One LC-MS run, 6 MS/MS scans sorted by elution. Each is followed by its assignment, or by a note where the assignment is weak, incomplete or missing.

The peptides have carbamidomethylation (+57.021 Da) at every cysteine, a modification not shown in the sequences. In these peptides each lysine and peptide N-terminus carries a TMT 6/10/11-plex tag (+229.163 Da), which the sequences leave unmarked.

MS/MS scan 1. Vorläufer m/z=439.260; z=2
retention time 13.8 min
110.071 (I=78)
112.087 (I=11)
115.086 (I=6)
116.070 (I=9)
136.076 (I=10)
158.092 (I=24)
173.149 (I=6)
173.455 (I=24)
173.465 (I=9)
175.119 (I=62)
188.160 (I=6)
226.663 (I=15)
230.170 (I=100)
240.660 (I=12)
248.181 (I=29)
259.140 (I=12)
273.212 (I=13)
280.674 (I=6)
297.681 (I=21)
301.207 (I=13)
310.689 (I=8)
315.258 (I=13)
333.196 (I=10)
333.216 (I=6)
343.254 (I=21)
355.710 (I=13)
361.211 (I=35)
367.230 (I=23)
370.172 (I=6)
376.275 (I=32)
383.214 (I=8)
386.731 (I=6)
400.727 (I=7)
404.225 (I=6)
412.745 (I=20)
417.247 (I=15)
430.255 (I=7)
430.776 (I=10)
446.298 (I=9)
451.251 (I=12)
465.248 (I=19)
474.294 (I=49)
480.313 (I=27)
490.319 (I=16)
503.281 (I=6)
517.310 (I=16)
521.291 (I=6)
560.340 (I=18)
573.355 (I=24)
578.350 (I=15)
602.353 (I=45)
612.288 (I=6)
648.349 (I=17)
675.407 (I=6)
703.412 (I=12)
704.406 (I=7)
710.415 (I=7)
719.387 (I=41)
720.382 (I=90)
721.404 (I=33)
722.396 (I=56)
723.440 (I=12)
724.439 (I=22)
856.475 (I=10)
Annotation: no assignments
Sequence: none found
Neutral mass: 876.505 Da

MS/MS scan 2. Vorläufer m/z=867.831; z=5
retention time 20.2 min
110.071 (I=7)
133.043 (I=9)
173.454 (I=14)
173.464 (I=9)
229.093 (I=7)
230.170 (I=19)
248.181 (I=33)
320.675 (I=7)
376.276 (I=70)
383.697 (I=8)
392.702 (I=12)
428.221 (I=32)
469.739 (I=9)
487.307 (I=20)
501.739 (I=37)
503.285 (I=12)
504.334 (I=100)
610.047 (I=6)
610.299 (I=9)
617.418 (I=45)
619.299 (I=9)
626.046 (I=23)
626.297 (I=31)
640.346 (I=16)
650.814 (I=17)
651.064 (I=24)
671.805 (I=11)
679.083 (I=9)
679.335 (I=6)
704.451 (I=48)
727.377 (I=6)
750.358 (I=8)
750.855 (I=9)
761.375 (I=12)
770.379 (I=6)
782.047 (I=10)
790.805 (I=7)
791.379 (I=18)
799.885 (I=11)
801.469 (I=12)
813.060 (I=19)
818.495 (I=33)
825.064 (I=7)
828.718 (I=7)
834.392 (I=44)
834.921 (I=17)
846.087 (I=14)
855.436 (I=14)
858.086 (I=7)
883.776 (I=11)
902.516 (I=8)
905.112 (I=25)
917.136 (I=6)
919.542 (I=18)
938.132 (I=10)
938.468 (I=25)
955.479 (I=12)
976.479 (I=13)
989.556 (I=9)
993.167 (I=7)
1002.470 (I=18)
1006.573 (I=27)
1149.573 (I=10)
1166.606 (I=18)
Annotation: no assignments
Sequence: unidentified
Neutral mass: 4334.119 Da

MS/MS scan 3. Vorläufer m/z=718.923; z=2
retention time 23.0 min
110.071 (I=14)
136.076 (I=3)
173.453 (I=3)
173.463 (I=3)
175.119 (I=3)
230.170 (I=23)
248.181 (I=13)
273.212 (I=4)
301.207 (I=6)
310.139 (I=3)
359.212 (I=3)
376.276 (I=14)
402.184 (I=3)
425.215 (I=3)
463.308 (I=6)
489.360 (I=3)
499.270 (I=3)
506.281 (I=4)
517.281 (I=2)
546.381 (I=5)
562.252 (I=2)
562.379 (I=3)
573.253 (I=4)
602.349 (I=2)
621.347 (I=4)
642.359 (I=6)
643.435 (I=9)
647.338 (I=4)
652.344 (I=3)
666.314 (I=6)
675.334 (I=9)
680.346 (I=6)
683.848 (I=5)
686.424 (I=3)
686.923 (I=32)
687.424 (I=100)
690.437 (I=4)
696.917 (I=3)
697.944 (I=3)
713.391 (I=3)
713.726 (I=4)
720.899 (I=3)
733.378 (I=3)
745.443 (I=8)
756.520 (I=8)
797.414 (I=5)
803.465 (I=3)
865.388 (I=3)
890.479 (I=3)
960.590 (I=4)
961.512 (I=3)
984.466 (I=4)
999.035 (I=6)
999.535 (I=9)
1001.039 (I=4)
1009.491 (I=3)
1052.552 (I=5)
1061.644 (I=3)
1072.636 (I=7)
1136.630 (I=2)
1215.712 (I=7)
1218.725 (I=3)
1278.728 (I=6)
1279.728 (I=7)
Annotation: no assignments
Sequence: not identified
Neutral mass: 1435.831 Da
Part of the spectrum fits: ETGYPLAVK, charge 2, m/z 718.43; its peaks: y1 376.276, b3 517.281, y3 546.381, b4 680.346, y5 756.520, b6 890.479

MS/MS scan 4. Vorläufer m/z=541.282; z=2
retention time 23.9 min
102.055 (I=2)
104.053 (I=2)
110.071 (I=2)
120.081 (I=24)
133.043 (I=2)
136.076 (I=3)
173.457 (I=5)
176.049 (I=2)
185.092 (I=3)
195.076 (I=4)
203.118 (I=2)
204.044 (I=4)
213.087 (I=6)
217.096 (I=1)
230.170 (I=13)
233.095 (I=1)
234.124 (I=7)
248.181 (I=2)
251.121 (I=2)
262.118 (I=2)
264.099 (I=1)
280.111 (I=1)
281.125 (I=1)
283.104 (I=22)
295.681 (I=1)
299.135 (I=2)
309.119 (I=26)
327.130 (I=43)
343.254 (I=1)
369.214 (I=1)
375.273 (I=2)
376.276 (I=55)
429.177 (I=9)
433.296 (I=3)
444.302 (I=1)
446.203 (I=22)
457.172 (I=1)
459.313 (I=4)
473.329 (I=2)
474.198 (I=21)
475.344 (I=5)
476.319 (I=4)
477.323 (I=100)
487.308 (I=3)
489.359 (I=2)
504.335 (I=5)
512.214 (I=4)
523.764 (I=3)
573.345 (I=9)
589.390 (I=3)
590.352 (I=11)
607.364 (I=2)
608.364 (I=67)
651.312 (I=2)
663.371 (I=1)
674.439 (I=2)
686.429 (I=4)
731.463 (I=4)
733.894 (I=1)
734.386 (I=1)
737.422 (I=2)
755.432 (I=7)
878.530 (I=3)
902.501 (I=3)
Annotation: no assignments
Sequence: no peptide assigned
Neutral mass: 1080.549 Da

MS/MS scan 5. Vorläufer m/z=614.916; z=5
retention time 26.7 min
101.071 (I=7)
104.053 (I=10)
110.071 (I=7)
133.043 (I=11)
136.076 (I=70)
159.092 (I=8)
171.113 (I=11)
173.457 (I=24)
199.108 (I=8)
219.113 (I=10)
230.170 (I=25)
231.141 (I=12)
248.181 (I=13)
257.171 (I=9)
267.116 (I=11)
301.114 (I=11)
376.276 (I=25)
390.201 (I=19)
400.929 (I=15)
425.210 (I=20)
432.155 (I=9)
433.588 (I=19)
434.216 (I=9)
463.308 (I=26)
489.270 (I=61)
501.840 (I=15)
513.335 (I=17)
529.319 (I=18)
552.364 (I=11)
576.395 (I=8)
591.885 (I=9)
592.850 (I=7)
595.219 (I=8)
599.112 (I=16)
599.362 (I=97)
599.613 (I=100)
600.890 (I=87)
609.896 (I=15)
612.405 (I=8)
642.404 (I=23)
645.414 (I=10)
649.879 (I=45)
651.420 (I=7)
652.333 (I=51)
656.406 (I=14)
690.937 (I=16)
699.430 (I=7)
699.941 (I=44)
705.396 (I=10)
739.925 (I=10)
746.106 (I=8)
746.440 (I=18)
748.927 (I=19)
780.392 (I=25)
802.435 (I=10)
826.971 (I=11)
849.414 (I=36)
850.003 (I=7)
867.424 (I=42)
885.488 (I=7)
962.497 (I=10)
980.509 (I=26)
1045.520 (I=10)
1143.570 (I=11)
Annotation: no assignments
Sequence: unidentified
Neutral mass: 3069.544 Da

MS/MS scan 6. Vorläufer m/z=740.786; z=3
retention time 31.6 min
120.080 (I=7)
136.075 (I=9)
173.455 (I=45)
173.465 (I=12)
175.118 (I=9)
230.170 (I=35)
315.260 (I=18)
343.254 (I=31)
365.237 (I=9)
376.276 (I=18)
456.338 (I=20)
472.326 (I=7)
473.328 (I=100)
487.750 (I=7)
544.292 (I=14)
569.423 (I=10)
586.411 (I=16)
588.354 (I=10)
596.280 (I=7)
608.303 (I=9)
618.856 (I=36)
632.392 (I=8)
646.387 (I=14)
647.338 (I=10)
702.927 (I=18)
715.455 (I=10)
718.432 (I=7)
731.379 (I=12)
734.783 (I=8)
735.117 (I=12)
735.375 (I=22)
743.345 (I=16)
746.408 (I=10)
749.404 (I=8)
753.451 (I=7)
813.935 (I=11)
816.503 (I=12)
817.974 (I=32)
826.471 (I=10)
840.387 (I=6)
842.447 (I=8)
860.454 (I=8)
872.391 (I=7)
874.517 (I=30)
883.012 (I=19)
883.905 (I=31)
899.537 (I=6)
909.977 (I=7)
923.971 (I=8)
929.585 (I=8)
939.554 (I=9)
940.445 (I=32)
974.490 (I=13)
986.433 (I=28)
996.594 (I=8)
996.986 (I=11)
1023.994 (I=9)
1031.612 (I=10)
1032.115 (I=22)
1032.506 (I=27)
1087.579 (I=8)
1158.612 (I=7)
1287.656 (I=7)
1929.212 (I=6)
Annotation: no assignments
Sequence: none found
Neutral mass: 2219.336 Da
Part of the spectrum fits: SGCIVNNLAEFTVDPK, charge 3, m/z 741.40; its peaks: y1 376.276, y2 473.328, y3 588.354, b4 647.338, b5 746.408, b6 860.454, b7 974.490, b8 1087.579, b9 1158.612, b10 1287.656

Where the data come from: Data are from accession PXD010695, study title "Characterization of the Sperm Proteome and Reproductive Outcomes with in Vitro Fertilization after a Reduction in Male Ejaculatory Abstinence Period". Organism of origin: Homo sapiens. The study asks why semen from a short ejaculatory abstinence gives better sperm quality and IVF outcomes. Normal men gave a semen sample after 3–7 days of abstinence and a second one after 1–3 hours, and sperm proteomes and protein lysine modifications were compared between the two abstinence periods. Sperm proteins digested with trypsin; label-free LC-MS/MS proteomics and analysis of lysine modifications (trimethyl, butyryl, propionyl, malonyl). Sample conditions: material: sperm from semen; clinical group: normal. Cleavage enzyme: trypsin. Fragmentation: HCD; instrument: Orbitrap Fusion.